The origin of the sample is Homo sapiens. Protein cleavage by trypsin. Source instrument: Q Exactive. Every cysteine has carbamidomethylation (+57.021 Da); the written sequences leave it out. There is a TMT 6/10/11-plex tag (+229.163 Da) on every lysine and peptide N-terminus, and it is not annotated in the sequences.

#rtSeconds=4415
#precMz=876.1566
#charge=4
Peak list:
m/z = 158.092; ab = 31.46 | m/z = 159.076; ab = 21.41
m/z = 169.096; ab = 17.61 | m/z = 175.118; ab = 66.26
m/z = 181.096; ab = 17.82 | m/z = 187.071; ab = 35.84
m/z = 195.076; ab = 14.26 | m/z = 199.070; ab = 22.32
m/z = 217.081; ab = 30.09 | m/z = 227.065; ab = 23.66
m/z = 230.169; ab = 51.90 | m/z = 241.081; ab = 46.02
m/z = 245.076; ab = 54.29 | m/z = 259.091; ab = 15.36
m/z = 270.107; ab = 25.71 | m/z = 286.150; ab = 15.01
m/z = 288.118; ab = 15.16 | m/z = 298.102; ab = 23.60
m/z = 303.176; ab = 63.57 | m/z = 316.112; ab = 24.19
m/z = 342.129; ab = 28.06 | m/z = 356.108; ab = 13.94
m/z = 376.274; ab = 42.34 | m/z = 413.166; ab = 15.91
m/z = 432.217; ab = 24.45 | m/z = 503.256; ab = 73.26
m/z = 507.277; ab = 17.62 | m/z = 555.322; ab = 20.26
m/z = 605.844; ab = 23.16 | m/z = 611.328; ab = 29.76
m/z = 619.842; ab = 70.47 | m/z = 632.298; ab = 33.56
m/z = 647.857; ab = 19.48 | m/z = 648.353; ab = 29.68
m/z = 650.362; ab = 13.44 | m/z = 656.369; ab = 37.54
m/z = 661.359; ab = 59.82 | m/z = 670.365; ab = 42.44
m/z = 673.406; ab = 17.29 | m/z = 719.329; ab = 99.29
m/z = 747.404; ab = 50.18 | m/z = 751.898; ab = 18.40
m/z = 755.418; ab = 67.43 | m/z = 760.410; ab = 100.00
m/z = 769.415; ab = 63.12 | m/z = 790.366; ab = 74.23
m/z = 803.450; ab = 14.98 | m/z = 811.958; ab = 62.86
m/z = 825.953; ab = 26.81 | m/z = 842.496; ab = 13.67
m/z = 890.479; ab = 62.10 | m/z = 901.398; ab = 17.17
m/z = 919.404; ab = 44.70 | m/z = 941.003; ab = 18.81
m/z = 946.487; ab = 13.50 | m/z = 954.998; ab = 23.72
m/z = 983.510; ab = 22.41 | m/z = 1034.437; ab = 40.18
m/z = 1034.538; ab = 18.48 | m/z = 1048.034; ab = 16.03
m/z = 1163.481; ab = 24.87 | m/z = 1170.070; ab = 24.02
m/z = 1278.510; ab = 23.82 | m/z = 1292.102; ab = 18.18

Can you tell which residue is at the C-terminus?
Arginine, i.e. R.

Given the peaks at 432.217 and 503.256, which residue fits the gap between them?
The gap amounts to 71.039; the matching residue is alanine (A) at residue mass 71.037.

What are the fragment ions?
y1-NH3+ = 158.092, internal AS = 159.076, y1+ = 175.118, internal GE = 187.071, internal SE-H2O = 199.070, internal SE = 217.081, internal ED-H2O = 227.065, cleaved tag = 230.169, internal EE-H2O = 241.081, internal ED = 245.076, internal EE = 259.091, internal TGE-H2O = 270.107, y3-NH3+ = 286.150, internal TGE = 288.118, internal EEG-H2O = 298.102, y3+ = 303.176, internal EEG = 316.112, y4+ = 432.217, y5+ = 503.256, b9++ = 555.322, b10-NH3++ = 611.328, b10++ = 619.842, y6+ = 632.298, b11-H2O++ = 661.359, b11++ = 670.365, y7+ = 719.329, b13-H2O++ = 760.410, b13++ = 769.415, y8+ = 790.366, b14++ = 825.953, b15++ = 890.479, y9-H2O+ = 901.398, y9+ = 919.404, b16-NH3++ = 946.487, b16++ = 954.998, b17++ = 983.510, y10+ = 1034.437, b18++ = 1048.034, y11+ = 1163.481, b20++ = 1170.070, y12+ = 1278.510, b22++ = 1292.102

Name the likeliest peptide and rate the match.
RRPGASPTGETPTIEEGEEDEDEASEAEGAR, probability 99%

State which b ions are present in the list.
b9, b10, b11, b13, b14, b15, b16, b17, b18, b20 and b22.

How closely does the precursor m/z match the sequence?
m/z (calc) = 876.1567; error = -0.1 ppm.

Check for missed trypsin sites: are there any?
1 (after R1).

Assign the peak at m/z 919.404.
m/z 919.404 = y9+; the last 9 residues (EASEAEGAR), charge 1+.